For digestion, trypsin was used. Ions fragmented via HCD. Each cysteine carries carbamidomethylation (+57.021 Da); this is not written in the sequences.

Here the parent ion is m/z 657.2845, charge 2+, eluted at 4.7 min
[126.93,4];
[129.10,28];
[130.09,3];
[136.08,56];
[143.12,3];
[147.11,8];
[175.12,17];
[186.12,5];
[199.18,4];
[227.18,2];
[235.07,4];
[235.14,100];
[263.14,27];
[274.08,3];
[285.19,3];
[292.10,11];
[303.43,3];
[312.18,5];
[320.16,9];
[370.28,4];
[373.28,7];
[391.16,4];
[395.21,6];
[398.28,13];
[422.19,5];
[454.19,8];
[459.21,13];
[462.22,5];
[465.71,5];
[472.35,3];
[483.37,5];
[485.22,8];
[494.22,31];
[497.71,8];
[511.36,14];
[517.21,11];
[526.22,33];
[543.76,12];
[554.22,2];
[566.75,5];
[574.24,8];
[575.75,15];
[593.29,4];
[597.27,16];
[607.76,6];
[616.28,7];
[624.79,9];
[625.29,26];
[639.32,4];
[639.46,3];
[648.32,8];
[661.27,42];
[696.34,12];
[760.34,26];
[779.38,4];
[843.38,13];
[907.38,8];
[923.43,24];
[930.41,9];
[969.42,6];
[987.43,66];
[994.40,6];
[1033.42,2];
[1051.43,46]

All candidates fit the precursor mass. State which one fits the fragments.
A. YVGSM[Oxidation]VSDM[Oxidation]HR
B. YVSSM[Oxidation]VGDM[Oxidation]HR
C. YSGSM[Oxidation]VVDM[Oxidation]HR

A, i.e. YVGSM[Oxidation]VSDM[Oxidation]HR. b and y ions matched in the spectrum: 16 for A, 8 for B and 5 for C.

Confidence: very high, 99%
Peak labels:
| m/z | ion |
|---|---|
| 235.14 | a2 |
| 987.43 | y9-64 |
| 136.08 | imm Y |
| 1051.43 | y9 |
| 661.27 | y5 |
| 526.22 | y9(2+) |
| 494.22 | y9-64(2+) |
| 263.14 | b2 |
| 625.29 | p-64(2+) |
| 760.34 | y6 |
| 175.12 | y1 |
| 597.27 | y5-64 |
| 575.75 | y10(2+) |
| 843.38 | y7-64 |
| 459.21 | y3 |
| 696.34 | y6-64 |
| 543.76 | y10-64(2+) |
| 517.21 | y9-18(2+) |
| 292.10 | GSM[Oxidation] internal |
| 930.41 | y8-64 |
| 320.16 | b3 |
| 497.71 | y8(2+) |
| 574.24 | y4 |
| 907.38 | y7 |
| 454.19 | y7(2+) |
| 994.40 | y8 |
| 395.21 | y3-64 |
| 312.18 | y2 |
| 422.19 | y7-64(2+) |
| 566.75 | y10-18(2+) |
| 465.71 | y8-64(2+) |
| 391.16 | VGSM[Oxidation] internal |
| 235.07 | SM[Oxidation] internal |
| 274.08 | GSM[Oxidation]-18 internal |
| 554.22 | b5 |
| 1033.42 | y9-18 |